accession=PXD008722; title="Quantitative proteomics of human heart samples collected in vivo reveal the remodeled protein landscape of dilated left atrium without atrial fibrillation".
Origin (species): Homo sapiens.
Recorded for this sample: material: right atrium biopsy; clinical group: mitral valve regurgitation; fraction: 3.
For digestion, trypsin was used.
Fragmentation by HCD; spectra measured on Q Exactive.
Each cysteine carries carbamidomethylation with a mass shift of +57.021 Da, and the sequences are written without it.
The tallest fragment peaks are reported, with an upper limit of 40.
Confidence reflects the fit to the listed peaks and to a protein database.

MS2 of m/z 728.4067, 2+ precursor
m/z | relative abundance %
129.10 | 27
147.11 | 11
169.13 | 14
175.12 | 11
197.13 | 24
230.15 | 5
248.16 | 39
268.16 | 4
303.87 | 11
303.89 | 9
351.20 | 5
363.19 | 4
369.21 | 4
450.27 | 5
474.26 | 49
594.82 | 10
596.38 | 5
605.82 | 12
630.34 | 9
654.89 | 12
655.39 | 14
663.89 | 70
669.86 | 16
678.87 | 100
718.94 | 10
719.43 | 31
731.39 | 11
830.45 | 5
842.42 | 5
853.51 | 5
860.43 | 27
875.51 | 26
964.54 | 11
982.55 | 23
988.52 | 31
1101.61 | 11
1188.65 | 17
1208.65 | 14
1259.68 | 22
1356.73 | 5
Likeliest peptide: VPASLKEKEPETK (0.99)
Calculated mass: 1454.7981 Da
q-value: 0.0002
Protein: Triadin (TRDN, Q13061)
Protein positions: 483-495
Protein's organism: Homo sapiens
Residues whose order the peaks leave open: P10-E11
Peak labels: 129.10 -> y1-H2O; 147.11 -> y1; 169.13 -> a2; 197.13 -> b2; 230.15 -> y2-H2O; 248.16 -> y2; 268.16 -> b3; 369.21 -> internal PASL; 450.27 -> b5-H2O; 474.26 -> y4; 594.82 -> y10++; 596.38 -> b6; 630.34 -> y11++; 669.86 -> y12-H2O++; 678.87 -> y12++; 731.39 -> y6; 842.42 -> y7-H2O; 853.51 -> b8; 860.43 -> y7; 964.54 -> b9-H2O; 982.55 -> b9; 988.52 -> y8; 1101.61 -> y9; 1188.65 -> y10; 1208.65 -> b11; 1259.68 -> y11; 1356.73 -> y12